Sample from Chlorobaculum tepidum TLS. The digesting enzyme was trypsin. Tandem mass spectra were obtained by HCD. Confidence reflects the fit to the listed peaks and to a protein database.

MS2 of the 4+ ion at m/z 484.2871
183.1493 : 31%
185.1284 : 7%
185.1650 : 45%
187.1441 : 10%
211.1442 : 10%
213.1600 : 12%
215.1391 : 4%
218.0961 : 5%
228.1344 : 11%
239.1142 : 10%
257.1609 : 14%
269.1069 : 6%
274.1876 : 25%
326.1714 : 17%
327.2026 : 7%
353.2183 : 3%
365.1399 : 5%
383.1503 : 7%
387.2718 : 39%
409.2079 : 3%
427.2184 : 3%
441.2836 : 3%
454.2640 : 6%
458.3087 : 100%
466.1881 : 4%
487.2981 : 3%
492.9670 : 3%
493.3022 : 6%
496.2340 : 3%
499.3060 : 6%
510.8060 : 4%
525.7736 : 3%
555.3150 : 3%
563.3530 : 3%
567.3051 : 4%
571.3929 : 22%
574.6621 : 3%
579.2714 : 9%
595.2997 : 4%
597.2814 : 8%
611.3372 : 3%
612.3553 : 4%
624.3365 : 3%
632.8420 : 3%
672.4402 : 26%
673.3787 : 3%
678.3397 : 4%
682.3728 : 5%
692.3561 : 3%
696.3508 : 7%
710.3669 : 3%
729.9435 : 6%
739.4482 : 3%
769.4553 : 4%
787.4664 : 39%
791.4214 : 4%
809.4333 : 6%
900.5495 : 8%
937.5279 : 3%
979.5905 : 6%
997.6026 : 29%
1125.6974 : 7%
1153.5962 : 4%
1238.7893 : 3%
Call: VINMHTIKPIDTLAIVR (0.99)
PTMs: none
Elemental formula: C87H152N24O23S
Theoretical neutral mass: 1933.1183 Da
Intensity explained: 88%
From protein: Transketolase, C-terminal subunit (CT0804, Q8KE86)
Protein positions: 234-250
Protein's organism: Chlorobaculum tepidum
Marked peaks: y4 = 458.3087, a2 = 185.1650, y7 = 787.4664, y3 = 387.2718, internal PI-CO = 183.1493, y9 = 997.6026, y6 = 672.4402, y2 = 274.1876, y5 = 571.3929, internal PID = 326.1714, y2-NH3 = 257.1609, b2 = 213.1600, internal IN = 228.1344, internal HT = 239.1142, internal TI-CO = 187.1441, internal PI = 211.1442, y8 = 900.5495, internal LA = 185.1284, b6 = 696.3508, b3 = 327.2026, internal NMH = 383.1503, y10 = 1125.6974, internal KPID = 454.2640, internal MH = 269.1069, b7 = 809.4333, y9++ = 499.3060, y13-H2O++ = 729.9435, y9-H2O = 979.5905, b12++ = 682.3728, internal TI = 215.1391, y7-H2O = 769.4553, b6-H2O = 678.3397, a5 = 567.3051, b5 = 595.2997, y16+++ = 612.3553, b7-H2O = 791.4214, y10++ = 563.3530, internal PIDTLA = 611.3372, y15+++ = 574.6621, y4-NH3 = 441.2836, y13+++ = 492.9670, internal PIDT = 427.2184, internal INMH = 496.2340, b8 = 937.5279, y11 = 1238.7893